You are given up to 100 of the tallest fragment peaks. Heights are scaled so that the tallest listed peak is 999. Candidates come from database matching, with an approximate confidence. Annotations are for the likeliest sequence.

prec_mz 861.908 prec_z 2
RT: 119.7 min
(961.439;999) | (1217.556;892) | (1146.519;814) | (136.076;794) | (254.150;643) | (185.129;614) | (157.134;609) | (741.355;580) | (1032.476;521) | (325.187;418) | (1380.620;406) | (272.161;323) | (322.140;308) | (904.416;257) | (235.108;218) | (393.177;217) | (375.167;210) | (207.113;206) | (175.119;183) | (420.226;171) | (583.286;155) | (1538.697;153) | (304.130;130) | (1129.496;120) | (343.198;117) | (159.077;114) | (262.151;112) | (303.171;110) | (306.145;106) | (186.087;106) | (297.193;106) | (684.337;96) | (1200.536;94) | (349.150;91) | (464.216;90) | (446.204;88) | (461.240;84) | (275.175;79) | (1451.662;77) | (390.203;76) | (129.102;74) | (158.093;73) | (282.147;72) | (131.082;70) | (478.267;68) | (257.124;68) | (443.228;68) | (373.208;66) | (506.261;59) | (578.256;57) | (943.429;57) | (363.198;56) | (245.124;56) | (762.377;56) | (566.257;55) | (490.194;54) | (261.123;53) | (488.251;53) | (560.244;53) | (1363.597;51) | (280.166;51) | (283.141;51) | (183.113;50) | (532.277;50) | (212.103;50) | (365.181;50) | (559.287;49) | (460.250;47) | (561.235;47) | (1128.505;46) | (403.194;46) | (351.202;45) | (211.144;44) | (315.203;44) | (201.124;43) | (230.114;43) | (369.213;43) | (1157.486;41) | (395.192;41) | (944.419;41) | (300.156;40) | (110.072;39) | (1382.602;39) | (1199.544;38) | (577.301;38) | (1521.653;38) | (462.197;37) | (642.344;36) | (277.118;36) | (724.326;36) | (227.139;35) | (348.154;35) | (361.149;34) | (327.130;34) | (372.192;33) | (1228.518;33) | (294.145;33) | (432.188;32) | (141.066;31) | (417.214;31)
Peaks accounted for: 175.119 y1 +R | 262.151 y2 +S | 363.198 y3 +T | 583.286 y5 +YG | 684.337 y6 +T | 741.355 y7 +G | 904.416 y8 +Y | 961.439 y9 +G | 1032.476 y10 +A | 1146.519 y11 +N | 1217.556 y12 +A | 1380.620 y13 +Y | 1451.662 y14 +A | 1538.697 y15 +S | 185.129 b2 +AL | 272.161 b3 +S | 343.198 b4 +A | 506.261 b5 +Y | 577.301 b6 +A | 762.377 b8 +NA | 158.093 y1-NH3 | 245.124 y2-NH3 | 403.194 y4-NH3 | 566.257 y5-NH3 | 724.326 y7-NH3 | 943.429 y9-H2O | 944.419 y9-NH3 | 1128.505 y11-H2O | 1129.496 y11-NH3 | 1199.544 y12-H2O | 1200.536 y12-NH3 | 1363.597 y13-NH3 | 1521.653 y15-NH3 | 254.150 b3-H2O | 325.187 b4-H2O | 488.251 b5-H2O | 559.287 b6-H2O | 157.134 a2 | 315.203 a4 | 478.267 a5 | 131.082 internal SA-CO | 141.066 internal SA-H2O | 159.077 internal SA | 183.113 internal LS-H2O | 186.087 internal AN | 201.124 internal LS | 207.113 internal AY-CO | 235.108 internal AY | 257.124 internal ANA | 304.130 internal SAY-H2O | 306.145 internal AYA | 322.140 internal SAY | 349.150 internal YAN | 393.177 internal SAYA | 136.076 imm. Y
Call: ALSAYANAGYGTYGTSR
Posterior probability: 0.99
Competing matches: none
Mods: none | Molecular formula: C75H111N21O26 | Calculated monoisotopic mass: 1721.8009 Da | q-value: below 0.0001 | Protein's organism: Bordetella bronchiseptica

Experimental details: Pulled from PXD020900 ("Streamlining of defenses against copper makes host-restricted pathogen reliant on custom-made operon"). Species of origin: Bordetella bronchiseptica. Experimental condition: material: cells; medium: Stainer-Scholte medium. Enzyme used for proteolysis: trypsin. What were the spectra measured on? Q Exactive.